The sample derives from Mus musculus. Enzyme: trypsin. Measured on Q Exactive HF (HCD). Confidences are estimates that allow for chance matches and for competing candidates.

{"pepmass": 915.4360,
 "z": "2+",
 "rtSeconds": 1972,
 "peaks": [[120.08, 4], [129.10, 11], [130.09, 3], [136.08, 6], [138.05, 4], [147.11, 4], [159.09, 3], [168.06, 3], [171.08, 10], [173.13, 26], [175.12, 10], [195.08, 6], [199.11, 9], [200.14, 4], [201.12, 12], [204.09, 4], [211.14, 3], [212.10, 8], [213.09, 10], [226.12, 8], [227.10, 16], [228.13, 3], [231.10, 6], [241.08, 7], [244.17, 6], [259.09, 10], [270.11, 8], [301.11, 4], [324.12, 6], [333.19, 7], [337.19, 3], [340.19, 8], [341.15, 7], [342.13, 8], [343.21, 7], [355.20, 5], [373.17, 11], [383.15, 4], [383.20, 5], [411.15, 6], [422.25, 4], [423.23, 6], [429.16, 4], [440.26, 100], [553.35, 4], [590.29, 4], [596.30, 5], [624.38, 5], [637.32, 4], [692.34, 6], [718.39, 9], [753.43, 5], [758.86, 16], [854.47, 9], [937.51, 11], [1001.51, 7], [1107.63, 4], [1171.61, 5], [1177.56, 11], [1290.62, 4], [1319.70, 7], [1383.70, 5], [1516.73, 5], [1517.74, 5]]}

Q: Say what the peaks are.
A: y1 (175.12) | a2 (231.10) | b2-H2O (241.08) | b2 (259.09) | internal PDG (270.11) | b3-H2O (342.13) | y3 (343.21) | internal PDGI (383.20) | y4-H2O (422.25) | y4-NH3 (423.23) | b4-H2O (429.16) | y4 (440.26) | y5 (553.35) | y6 (624.38) | y7 (753.43) | y8 (854.47) | y9-CH4SO (937.51) | y9 (1001.51) | y11 (1171.61) | y13-CH4SO (1319.70) | y13 (1383.70)

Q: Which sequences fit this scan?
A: EETSPDGIM[Oxidation]TEALPPAR
Conf.: 99%